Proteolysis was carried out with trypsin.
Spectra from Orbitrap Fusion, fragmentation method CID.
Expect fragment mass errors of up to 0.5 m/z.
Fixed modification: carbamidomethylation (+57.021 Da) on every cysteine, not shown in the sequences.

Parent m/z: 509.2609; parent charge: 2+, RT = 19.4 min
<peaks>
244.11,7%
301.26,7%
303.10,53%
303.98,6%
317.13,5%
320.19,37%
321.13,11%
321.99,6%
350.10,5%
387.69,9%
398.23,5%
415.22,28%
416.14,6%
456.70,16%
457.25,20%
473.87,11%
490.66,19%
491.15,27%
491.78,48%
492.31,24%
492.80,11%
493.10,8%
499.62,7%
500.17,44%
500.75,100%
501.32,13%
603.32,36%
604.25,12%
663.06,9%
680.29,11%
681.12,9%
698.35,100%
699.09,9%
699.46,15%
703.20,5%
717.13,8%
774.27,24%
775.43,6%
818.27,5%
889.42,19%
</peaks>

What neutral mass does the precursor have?
1016.507 Da [(m/z − 1.00728) × 2].

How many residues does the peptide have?
Its length is 9 residues.

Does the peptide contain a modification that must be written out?
No, there is none to report.

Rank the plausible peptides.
{"YRPGENGPK": 0.99}

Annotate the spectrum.
* 244.11 = y2 +PK
* 415.22 = y4 +NG
* 698.35 = y7 +PGE
* 320.19 = b2 +YR
* 603.32 = b5 +PGE
* 774.27 = b7 +NG
* 387.69 = b7++
* 398.23 = y4-NH3
* 680.29 = y7-H2O
* 303.10 = b2-NH3
* 457.25 = b4-NH3
* 500.17 = p-H2O++
* 416.14 = y4 isotope
* 604.25 = b5 isotope
* 775.43 = b7 isotope

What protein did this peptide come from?
Nuclear pore complex protein NUP98A (NUP98A, Q8RY25), residues 735 to 743; it is shared, with other genes numbering 2.

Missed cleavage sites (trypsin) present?
No missed cleavages.

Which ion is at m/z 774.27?
Assignment for m/z 774.27: b7, i.e. the first 7 residues (YRPGENG), charge 1+.